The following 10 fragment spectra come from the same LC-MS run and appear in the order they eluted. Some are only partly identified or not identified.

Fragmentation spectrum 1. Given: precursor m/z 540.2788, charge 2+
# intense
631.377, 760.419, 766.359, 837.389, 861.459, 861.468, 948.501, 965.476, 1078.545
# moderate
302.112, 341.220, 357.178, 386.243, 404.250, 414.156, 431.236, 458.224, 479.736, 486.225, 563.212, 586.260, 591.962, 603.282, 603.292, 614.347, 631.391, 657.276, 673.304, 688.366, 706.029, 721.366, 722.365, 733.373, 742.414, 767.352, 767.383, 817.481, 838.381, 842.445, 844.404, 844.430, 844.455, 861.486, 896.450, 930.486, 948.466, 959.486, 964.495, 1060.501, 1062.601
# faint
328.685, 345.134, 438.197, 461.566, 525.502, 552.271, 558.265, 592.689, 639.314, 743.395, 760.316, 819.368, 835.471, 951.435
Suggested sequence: MSTENIEKK
Confidence: almost certain
Peak identities: 357.178 (int(ENI)), 386.243 (y3-H2O), 404.250 (y3), 431.236 (y7 2+), 458.224 (int(TENI)), 563.212 (b5), 614.347 (y5-NH3), 631.377 (y5), 742.414 (y6-H2O), 743.395 (y6-NH3), 760.419 (y6), 861.468 (y7), 930.486 (y8-H2O), 948.501 (y8)

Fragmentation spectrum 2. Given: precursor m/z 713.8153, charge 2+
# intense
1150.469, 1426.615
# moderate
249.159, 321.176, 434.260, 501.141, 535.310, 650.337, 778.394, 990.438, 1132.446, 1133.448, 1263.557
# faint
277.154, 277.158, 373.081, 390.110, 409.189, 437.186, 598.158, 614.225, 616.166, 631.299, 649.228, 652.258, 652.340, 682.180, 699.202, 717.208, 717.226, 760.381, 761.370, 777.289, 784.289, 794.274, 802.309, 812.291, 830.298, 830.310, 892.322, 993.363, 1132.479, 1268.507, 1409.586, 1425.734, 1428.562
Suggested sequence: YIEDDYNFYGK
Confidence: about even
Peak identities: 249.159 (a2), 277.154 (b2), 1132.446 (y9-H2O), 1133.448 (y9-NH3), 1150.469 (y9), 1263.557 (y10), 1426.615 (precursor)

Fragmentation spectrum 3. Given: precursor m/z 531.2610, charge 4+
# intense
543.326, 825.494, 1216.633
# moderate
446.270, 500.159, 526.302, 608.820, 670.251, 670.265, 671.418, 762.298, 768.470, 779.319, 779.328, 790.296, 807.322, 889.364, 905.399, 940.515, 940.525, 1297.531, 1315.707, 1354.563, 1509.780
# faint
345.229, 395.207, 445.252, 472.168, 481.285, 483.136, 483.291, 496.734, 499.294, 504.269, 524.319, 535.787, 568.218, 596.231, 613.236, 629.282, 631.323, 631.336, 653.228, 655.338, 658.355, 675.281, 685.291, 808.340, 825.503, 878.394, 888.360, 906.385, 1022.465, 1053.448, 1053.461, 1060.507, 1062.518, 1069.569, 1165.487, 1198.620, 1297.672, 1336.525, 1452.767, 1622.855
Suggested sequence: C(+57.02)DSHLGHVFEDGPKPTGLR
Confidence: almost certain
Peak identities: 345.229 (y3), 395.207 (int(SHLG)), 446.270 (y4), 500.159 (b4), 526.302 (y5-NH3), 543.326 (y5), 608.820 (y11 2+), 613.236 (b5), 658.355 (y12 2+), 670.265 (b6), 671.418 (y6), 768.470 (y7), 779.328 (a7), 807.322 (b7), 825.494 (y8), 878.394 (a8), 906.385 (b8), 940.525 (y9), 1053.461 (b9), 1069.569 (y10), 1198.620 (y11-H2O), 1216.633 (y11), 1297.531 (b11), 1297.672 (y12-H2O), 1315.707 (y12), 1336.525 (b12-H2O), 1354.563 (b12), 1452.767 (y13), 1509.780 (y14), 1622.855 (y15)

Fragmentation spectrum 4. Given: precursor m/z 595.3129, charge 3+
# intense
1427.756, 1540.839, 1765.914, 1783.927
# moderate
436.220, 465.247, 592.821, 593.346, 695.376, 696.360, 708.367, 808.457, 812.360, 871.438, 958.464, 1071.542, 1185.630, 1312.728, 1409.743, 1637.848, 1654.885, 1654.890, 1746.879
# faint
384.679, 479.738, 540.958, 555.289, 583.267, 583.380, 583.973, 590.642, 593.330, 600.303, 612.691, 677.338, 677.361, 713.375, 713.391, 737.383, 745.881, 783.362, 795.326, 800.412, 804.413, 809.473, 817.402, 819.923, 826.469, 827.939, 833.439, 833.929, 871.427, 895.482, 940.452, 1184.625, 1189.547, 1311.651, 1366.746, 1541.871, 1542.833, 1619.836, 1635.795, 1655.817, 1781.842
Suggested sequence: ENLDKLISYDKGNFK
Confidence: almost certain
Peak identities: 436.220 (y7 2+), 465.247 (y4), 479.738 (y8 2+), 583.267 (b5-NH3), 592.821 (y10 2+), 593.346 (y5), 600.303 (b5), 695.376 (b6-H2O), 696.360 (b6-NH3), 708.367 (y6), 713.375 (b6), 745.881 (b13 2+), 808.457 (b7-H2O), 826.469 (b7), 827.939 (y14 2+), 871.427 (y7), 895.482 (b8-H2O), 940.452 (y8-H2O), 958.464 (y8), 1071.542 (y9), 1184.625 (y10), 1312.728 (y11), 1409.743 (y12-H2O), 1427.756 (y12), 1540.839 (y13), 1619.836 (b14-H2O), 1637.848 (b14), 1654.885 (y14), 1783.927 (precursor)

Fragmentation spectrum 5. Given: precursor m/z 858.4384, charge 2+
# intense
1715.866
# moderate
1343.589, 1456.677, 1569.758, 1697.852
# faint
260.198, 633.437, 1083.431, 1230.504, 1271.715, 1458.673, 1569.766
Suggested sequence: EAEDHTERDFLILK
Confidence: highly likely
Peak identities: 260.198 (y2), 633.437 (y5), 1083.431 (b9), 1230.504 (b10), 1271.715 (y10), 1343.589 (b11), 1456.677 (b12), 1569.758 (b13), 1715.866 (precursor)

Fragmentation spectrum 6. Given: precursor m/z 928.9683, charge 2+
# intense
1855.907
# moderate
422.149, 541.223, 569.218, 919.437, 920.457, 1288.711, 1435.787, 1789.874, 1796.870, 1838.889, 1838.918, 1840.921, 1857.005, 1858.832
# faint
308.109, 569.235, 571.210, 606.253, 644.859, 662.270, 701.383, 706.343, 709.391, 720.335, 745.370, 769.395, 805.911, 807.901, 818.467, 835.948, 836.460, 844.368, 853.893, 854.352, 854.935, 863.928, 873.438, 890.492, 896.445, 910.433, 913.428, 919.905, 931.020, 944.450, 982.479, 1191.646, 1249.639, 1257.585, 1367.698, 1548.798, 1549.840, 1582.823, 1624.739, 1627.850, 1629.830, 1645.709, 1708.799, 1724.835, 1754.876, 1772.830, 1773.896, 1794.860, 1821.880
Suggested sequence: C(+57.02)FNFPTSIATDKNITK
Confidence: highly likely
Peak identities: 308.109 (b2), 422.149 (b3), 541.223 (a4), 569.218 (b4), 644.859 (y12 2+), 701.383 (y6-NH3), 709.391 (y13-H2O 2+), 854.352 (b7), 890.492 (y8), 920.457 (precursor-NH3 2+), 1191.646 (y11), 1288.711 (y12), 1435.787 (y13), 1549.840 (y14)
Probable co-eluting peptide: ESM(+15.99)KNGPLAGFEVEAMK (2+), giving 606.253 (b5), 706.343 (y6), 910.433 (y8), 944.450 (b9), 1724.835 (y16)

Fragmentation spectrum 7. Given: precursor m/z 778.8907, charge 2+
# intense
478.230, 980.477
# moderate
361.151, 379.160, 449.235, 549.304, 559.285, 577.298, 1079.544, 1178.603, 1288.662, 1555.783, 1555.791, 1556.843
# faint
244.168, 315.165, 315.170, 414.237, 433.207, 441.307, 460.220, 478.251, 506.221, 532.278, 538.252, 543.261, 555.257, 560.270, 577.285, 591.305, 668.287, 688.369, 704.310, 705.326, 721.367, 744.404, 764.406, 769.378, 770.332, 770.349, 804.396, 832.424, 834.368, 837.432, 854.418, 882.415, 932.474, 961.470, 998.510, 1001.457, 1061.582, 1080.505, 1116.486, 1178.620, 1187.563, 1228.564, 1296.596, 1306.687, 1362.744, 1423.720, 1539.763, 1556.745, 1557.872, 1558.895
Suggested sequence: YSQVVPLTMFDEK
Confidence: almost certain
Peak identities: 315.165 (int(SQV)), 361.151 (b3-H2O), 379.160 (b3), 414.237 (int(SQVV)), 433.207 (y7-H2O 2+), 460.220 (b4-H2O), 478.230 (b4), 538.252 (y4), 549.304 (a5), 559.285 (b5-H2O), 560.270 (b5-NH3), 577.298 (b5), 705.326 (int(PLTMFD)), 770.332 (y6), 980.477 (y8), 1079.544 (y9), 1178.620 (y10), 1288.662 (y11-H2O)

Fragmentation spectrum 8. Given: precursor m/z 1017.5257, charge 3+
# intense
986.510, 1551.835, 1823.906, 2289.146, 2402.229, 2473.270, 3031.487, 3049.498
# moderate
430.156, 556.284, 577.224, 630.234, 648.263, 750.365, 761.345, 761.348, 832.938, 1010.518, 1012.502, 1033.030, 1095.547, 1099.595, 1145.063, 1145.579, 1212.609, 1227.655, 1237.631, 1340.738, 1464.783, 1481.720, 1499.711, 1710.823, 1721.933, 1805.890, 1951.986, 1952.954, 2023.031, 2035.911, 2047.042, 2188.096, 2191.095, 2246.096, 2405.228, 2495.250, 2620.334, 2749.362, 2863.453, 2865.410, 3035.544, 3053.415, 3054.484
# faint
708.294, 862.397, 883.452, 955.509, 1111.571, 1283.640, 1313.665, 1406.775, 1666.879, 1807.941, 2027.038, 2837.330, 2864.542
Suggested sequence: DAPITQEKEVTATDPNIQLPAYVFAYR
Confidence: highly likely
Peak identities: 556.284 (y4), 750.365 (b14 2+), 883.452 (b8), 986.510 (y8), 1012.502 (b9), 1033.030 (b19 2+), 1099.595 (y9), 1111.571 (b10), 1212.609 (b11), 1227.655 (y10), 1283.640 (b12), 1340.738 (y11), 1481.720 (b14-H2O), 1499.711 (b14), 1551.835 (y13), 1666.879 (y14), 1710.823 (b16), 1805.890 (b17-H2O), 1823.906 (b17), 1951.986 (b18), 2047.042 (b19-H2O), 2495.250 (b23)
Probable co-eluting peptide: NADEFALTYDTSGTVGPAIKDQAFNLYK (3+), giving 430.156 (b4), 577.224 (b5), 648.263 (b6), 761.348 (b7), 862.397 (b8), 1464.783 (y13), 1721.933 (y16), 2188.096 (y20), 2289.146 (y21), 2402.229 (y22), 2473.270 (y23), 2620.334 (y24), 2749.362 (y25)

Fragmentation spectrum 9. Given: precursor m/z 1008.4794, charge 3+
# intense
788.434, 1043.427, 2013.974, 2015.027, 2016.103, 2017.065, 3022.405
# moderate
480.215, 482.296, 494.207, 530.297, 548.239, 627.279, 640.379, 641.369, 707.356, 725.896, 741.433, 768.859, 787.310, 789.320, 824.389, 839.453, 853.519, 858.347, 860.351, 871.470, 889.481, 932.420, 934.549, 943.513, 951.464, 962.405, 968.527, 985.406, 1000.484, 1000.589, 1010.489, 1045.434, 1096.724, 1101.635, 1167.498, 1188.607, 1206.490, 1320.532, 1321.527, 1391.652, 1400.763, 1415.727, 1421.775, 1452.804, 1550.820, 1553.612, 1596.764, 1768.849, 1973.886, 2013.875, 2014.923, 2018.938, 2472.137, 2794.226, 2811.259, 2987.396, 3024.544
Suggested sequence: LVPYGPLLFTPAMM(+15.99)GVNYGQAC(+57.02)FEGM(+15.99)K
Confidence: highly likely
Next best: LVPYGPLLFTPAM(+15.99)MGVNYGQAC(+57.02)FEGM(+15.99)K [less likely]
Peak identities, taking the likeliest candidate: 480.215 (y4), 530.297 (b5), 627.279 (y5), 641.369 (int(PYGPLL)), 787.310 (y6), 853.519 (b8), 858.347 (y7), 1000.589 (b9), 1043.427 (y9), 1101.635 (b10), 1206.490 (y10), 1320.532 (y11), 1321.527 (y11 isotope), 1400.763 (b13), 2794.226 (y25-NH3), 2811.259 (y25)

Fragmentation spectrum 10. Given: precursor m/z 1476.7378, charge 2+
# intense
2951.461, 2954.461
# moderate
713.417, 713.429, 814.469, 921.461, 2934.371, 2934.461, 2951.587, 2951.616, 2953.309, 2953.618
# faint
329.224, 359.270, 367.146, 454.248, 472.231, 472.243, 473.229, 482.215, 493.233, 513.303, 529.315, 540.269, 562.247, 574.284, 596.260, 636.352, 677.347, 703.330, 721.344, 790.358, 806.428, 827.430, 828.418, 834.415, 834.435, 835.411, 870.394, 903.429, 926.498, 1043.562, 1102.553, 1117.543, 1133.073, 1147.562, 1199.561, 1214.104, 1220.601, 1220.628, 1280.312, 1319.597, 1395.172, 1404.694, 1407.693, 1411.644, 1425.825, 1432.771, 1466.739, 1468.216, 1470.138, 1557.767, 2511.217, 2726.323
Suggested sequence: DILTDYLSPEFIQDMQTQTPEQIVK
Confidence: highly likely
Peak identities: 359.270 (y3), 540.269 (b5-H2O), 703.330 (b6-H2O), 713.417 (y6), 721.344 (b6), 806.428 (a7), 814.469 (y7), 834.415 (b7), 903.429 (b8-H2O), 921.461 (b8), 1043.562 (y9), 1147.562 (b10), 1407.693 (b12), 1468.216 (precursor-NH3 2+)

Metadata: Source species: Chryseobacterium nematophagum. Digestion protease: trypsin. Note that the instrument was timsTOF HT.